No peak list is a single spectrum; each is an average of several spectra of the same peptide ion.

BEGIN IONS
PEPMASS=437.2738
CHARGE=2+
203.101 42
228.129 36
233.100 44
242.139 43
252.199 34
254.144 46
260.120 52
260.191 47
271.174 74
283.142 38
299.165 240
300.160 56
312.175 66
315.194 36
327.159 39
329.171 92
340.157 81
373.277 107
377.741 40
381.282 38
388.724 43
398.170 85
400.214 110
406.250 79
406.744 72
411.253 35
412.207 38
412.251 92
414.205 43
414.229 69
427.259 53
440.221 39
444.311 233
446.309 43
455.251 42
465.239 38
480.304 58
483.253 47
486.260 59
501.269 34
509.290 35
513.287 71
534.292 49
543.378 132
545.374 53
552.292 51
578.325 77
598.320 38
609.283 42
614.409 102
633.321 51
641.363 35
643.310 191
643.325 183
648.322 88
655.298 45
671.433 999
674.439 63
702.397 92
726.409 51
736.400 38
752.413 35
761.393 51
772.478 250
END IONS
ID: TTGAVAILK, very high, 99%
Mods: none
Molecular formula: C39H72N10O12
Monoisotopic mass: 872.5331 Da
Matched intensity: 46%
Bond coverage: 7 of 8
Residues whose order the peaks leave open: L8-K9
Peak labels: 260.191 = y2 | 373.277 = y3 | 444.311 = y4 | 543.378 = y5 | 614.409 = y6 | 671.433 = y7 | 772.478 = y8 | 203.101 = b2 | 260.120 = b3 | 501.269 = b6 | 377.741 = y8-H2O^2+ | 412.207 = b5-H2O | 483.253 = b6-H2O | 228.129 = int(GAV) | 299.165 = int(GAVA) | 329.171 = int(TGAV)

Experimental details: The sample is from Zea mays. Fragmentation was carried out by CID.